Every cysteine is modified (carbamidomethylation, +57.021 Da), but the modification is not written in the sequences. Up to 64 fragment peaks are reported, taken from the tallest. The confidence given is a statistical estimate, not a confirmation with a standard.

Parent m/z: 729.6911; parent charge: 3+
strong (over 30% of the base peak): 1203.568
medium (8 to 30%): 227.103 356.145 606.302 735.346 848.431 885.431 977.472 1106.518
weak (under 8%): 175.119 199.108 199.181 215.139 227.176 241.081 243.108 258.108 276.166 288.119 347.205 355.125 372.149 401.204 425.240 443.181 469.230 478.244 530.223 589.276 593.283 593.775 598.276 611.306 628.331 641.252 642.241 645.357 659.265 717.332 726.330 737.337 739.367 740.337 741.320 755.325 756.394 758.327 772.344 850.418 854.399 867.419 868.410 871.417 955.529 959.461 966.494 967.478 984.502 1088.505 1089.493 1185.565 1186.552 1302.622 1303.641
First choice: ILSEANQEVPEELEQMATR
Conf.: high, 99%
Modified residues: none
Share of listed intensity explained: 90%
Protein match: RNA helicase (LOC113499171, A0A7E5W479)
Position in protein: 618-636
Protein's organism: Trichoplusia ni
Stretches of unproven order: S3-N6
Peak annotations: 175.119 -> y1 | 276.166 -> y2 | 347.205 -> y3 | 478.244 -> y4 | 606.302 -> y5 | 735.346 -> y6 | 848.431 -> y7 | 977.472 -> y8 | 1106.518 -> y9 | 1203.568 -> y10 | 227.176 -> b2 | 628.331 -> b6 | 756.394 -> b7 | 885.431 -> b8 | 984.502 -> b9 | 589.276 -> y5-17 | 717.332 -> y6-18 | 959.461 -> y8-18 | 1088.505 -> y9-18 | 1089.493 -> y9-17 | 1185.565 -> y10-18 | 1186.552 -> y10-17 | 593.283 -> y10-18^2 | 593.775 -> y10-17^2 | 425.240 -> b4-18 | 611.306 -> b6-17 | 739.367 -> b7-17 | 867.419 -> b8-18 | 868.410 -> b8-17 | 966.494 -> b9-18 | 967.478 -> b9-17 | 199.181 -> a2 | 199.108 -> internal-PE-28 | 227.103 -> internal-PE | 243.108 -> internal-NQ | 258.108 -> internal-QE | 288.119 -> internal-SEA | 356.145 -> internal-PEE | 372.149 -> internal-NQE | 401.204 -> internal-LSEA | 469.230 -> internal-PEEL | 598.276 -> internal-PEELE | 726.330 -> internal-PEELEQ

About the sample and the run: The study covers Spodoptera frugiperda and Trichoplusia ni. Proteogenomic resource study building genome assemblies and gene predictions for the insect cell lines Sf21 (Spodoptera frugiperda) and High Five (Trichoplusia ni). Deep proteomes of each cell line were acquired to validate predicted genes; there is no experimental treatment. Experimental condition: strain: High Five; material: cells; extract: tryptic peptides, high pH reversed-phase prefractionated; method: MaxQuant Andromeda peak list, HCD FTMS. Digestion enzyme: trypsin. Multiply charged fragments may be listed at their singly charged m/z, since the data were charge-deconvoluted.